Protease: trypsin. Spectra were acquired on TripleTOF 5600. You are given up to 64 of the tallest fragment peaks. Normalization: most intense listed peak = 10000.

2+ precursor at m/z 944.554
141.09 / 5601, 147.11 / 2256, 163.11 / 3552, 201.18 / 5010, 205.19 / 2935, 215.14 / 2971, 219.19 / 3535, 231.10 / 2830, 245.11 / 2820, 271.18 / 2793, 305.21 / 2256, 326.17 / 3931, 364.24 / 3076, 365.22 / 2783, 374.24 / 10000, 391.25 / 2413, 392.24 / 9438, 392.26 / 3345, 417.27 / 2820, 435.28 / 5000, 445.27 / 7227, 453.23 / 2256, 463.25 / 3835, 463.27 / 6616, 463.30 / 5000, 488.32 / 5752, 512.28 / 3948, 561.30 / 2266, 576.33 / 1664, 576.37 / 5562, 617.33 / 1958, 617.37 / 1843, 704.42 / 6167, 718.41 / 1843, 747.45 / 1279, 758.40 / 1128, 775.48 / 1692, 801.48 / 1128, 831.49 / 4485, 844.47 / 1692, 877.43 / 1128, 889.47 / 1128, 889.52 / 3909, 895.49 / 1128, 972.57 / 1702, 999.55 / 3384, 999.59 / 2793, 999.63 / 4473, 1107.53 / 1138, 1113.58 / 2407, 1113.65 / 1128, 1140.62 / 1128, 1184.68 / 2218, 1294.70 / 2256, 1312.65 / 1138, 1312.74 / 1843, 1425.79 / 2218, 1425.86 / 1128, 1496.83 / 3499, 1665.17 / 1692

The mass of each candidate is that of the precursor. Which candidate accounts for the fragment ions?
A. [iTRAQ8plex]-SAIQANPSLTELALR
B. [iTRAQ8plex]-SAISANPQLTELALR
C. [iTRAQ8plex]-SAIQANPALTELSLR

C, [iTRAQ8plex]-SAIQANPALTELSLR. Looking at matched b and y ions, we get 11 for A, 6 for B and 15 for C.

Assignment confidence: 99%
Marked peaks:
392.24  b1
445.27  b2-H2O
463.27  b2
704.42  b4
488.32  y4
576.37  b3
435.28  a2
831.49  y7
889.52  b6
1496.83  y14
215.14  int. LT
271.18  y2-NH3
999.59  y9
1294.70  y12-H2O
1184.68  y11
1425.79  y13
617.37  y5
718.41  y6
1312.74  y12
1113.65  y10